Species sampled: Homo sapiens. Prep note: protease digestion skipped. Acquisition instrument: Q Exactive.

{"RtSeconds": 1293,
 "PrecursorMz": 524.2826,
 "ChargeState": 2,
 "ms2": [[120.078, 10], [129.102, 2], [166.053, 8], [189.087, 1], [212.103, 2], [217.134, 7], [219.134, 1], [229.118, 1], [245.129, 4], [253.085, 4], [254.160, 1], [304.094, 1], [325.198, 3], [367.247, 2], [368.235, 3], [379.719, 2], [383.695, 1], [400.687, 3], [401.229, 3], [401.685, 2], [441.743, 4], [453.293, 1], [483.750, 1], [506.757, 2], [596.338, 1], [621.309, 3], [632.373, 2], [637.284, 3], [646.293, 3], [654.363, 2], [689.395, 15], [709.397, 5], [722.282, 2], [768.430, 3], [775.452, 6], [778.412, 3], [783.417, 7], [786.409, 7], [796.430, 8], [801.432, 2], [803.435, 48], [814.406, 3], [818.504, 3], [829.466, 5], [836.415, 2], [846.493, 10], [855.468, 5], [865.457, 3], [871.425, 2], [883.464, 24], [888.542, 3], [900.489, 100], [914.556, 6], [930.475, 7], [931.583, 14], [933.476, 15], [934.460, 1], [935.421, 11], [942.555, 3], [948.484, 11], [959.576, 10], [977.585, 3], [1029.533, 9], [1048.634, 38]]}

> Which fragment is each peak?
immonium F 120.078, int. PN 212.103, a2 217.134, y2-H2O 229.118, b2 245.129, y8-H2O^2 441.743, y5 632.373, int. PNGTRK 654.363, y6 689.395, b7-H2O 783.417, y7-NH3 786.409, b7 801.432, y7 803.435, y8-NH3 883.464, y8 900.489, b8 930.475

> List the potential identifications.
#1 FPNGTRKEV, very strong, 99%
Likely co-fragmented peptide: APRKPPQALA (2+, m/z 524.82): b3 325.198, b4 453.293, y6 596.338, b8 846.493, b9 959.576, y9 977.585